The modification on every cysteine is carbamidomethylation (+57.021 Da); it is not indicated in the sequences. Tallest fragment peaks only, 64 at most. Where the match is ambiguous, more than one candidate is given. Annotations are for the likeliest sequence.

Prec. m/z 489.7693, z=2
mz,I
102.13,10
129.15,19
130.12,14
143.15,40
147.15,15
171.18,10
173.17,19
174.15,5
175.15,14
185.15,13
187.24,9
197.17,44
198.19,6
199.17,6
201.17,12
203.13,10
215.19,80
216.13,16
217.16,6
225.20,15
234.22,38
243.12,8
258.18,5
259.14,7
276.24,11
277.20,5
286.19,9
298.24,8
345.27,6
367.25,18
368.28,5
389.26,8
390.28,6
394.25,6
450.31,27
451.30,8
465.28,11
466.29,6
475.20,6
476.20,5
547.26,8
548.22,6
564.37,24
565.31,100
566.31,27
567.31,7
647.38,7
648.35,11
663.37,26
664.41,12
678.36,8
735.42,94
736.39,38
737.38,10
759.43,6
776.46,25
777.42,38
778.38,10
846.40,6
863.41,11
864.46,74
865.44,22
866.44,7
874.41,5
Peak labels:
ion	m/z
y1 +K	147.15
y2 +S	234.22
y3 +C	394.25
y4 +A	465.28
y5 +V	564.37
y6 +V	663.37
y7 +I	776.46
b2 +TT	203.13
y1-H2O	129.15
y5-NH3	547.26
y7-NH3	759.43
b2-H2O	185.15
b3-H2O	298.24
a2	175.15
y6 iso1	664.41
Interpretation: TTIVVACSK
Confidence in the match: 99%
Monoisotopic mass: 977.5216 Da
Precursor mass error: +2.5 ppm
Intensity explained: 20%
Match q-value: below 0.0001
From protein: UDP-glucose/GDP-mannose dehydrogenase (Nmar_0094, A9A133)
Residues: 343-351
Taxon: Nitrosopumilus maritimus
Measured neutral mass: 977.524 Da
Order not fixed by the main ion series: none

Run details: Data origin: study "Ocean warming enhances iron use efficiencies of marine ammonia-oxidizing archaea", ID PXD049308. organism=Nitrosopumilus maritimus SCM1. Recorded for this sample: strain: SCM1; material: whole cells; medium: trace metal clean medium with 1 mM ammonia. The digesting enzyme was trypsin. The instrument in this experiment was Orbitrap Fusion. Fragment masses are of low resolution, good to about 0.5 m/z.